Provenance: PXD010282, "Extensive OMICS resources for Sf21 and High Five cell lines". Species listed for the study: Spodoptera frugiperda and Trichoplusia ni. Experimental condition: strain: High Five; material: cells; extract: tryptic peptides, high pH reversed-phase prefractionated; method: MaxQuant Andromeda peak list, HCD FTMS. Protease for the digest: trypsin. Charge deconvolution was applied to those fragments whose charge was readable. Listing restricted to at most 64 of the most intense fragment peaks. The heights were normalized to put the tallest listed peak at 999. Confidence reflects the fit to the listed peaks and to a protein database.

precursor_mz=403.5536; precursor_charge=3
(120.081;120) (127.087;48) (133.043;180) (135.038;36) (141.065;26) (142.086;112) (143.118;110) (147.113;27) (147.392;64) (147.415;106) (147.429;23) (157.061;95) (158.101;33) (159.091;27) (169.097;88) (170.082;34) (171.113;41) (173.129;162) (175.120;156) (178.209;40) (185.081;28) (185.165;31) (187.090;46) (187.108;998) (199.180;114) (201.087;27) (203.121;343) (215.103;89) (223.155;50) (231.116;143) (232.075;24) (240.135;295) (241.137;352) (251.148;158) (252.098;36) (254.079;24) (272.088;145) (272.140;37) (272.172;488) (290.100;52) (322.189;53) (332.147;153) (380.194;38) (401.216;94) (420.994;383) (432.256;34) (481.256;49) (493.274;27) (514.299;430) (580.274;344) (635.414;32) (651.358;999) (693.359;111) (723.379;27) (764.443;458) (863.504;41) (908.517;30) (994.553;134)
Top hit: DVMVLHIEPR [0.99]
Theoretical neutral mass: 1207.6383 Da; Precursor mass error: +0.5 ppm; Intensity explained: 53%; Bonds covered: 8 of 9; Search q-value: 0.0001; Species: Trichoplusia ni; Observed mass: 1207.639 Da; Residues whose order the peaks leave open: D1-V2
Assignments:
mz,ion
651.358,y5
187.108,a2
272.172,y2
764.443,y6
514.299,y4
203.121,int VM-CO
175.120,y1
231.116,int VM
994.553,y8
401.216,y3
215.103,b2
863.504,y7
380.194,int HIE
432.256,y7++